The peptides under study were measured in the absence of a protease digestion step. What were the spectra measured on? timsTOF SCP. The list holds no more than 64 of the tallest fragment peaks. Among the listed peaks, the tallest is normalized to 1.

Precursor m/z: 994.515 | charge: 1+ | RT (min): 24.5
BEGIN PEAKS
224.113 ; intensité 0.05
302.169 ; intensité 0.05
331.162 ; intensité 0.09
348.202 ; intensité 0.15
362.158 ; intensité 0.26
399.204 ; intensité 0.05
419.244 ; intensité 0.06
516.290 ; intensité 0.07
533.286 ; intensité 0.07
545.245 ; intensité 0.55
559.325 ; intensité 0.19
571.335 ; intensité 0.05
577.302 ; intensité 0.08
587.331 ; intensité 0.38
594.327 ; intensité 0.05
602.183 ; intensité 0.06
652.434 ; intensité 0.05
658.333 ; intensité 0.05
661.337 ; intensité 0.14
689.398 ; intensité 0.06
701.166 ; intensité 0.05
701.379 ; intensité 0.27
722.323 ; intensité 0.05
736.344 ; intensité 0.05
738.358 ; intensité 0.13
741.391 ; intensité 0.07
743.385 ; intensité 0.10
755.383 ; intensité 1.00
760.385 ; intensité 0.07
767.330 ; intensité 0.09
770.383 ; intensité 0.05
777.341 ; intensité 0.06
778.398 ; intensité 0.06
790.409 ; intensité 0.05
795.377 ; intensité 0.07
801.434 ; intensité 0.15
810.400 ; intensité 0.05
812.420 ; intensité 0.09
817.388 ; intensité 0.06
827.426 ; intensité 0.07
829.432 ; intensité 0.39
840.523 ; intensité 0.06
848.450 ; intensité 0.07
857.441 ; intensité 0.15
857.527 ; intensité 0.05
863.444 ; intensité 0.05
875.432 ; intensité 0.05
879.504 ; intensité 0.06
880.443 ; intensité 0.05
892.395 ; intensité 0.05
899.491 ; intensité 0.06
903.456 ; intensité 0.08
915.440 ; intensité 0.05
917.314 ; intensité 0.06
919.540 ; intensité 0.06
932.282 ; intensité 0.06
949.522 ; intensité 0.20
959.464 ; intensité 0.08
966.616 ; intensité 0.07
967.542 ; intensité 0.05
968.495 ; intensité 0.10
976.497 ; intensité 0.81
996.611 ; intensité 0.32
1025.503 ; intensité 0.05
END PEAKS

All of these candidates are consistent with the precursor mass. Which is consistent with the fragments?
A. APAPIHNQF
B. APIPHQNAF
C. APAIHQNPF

Choose A, APAPIHNQF. b and y ions matched to peaks: 6 for A, 2 for B and 2 for C.

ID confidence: 99%
Assignments:
545.245: y4
658.333: y5
755.383: y6
587.331: b6
701.379: b7
829.432: b8
738.358: y6-17
801.434: a8
976.497: parent-18
348.202: int. PIH
419.244: int. APIH
516.290: int. PAPIH